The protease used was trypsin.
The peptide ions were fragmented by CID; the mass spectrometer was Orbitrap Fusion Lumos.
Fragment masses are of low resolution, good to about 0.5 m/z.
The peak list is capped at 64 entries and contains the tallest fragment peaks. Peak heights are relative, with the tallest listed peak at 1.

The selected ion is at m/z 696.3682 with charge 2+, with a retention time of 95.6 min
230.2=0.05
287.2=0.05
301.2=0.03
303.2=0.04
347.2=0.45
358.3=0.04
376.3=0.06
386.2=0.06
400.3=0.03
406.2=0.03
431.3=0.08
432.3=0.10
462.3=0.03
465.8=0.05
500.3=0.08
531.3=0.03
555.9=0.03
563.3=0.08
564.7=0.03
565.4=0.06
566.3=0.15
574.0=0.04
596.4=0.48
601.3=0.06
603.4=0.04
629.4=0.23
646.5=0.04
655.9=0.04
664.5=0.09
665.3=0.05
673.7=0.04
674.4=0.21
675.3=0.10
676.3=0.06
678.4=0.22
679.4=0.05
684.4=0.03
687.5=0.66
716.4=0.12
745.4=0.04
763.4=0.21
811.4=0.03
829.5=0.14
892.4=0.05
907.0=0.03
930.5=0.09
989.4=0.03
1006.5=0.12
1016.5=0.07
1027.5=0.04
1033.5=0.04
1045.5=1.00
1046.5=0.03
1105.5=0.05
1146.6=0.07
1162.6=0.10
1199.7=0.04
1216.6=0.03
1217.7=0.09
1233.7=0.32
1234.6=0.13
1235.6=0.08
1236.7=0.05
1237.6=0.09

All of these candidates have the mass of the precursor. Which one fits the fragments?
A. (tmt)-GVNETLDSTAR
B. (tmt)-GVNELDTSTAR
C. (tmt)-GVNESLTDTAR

Candidate C: (tmt)-GVNESLTDTAR. Matches among the b and y ions: 12 for A, 12 for B and 18 for C.

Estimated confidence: confident
What each peak is: 287.2 b1 | 347.2 y3 | 358.3 a2 | 386.2 b2 | 462.3 y4 | 500.3 b3 | 563.3 y5 | 601.3 a4 | 629.4 b4 | 687.5 parent-H2O(2+) | 716.4 b5 | 745.4 y7-H2O | 763.4 y7 | 811.4 b6-H2O | 829.5 b6 | 892.4 y8 | 930.5 b7 | 989.4 y9-NH3 | 1006.5 y9 | 1027.5 b8-H2O | 1045.5 b8 | 1046.5 b8 13C | 1105.5 y10 | 1146.6 b9 | 1199.7 b10-H2O | 1217.7 b10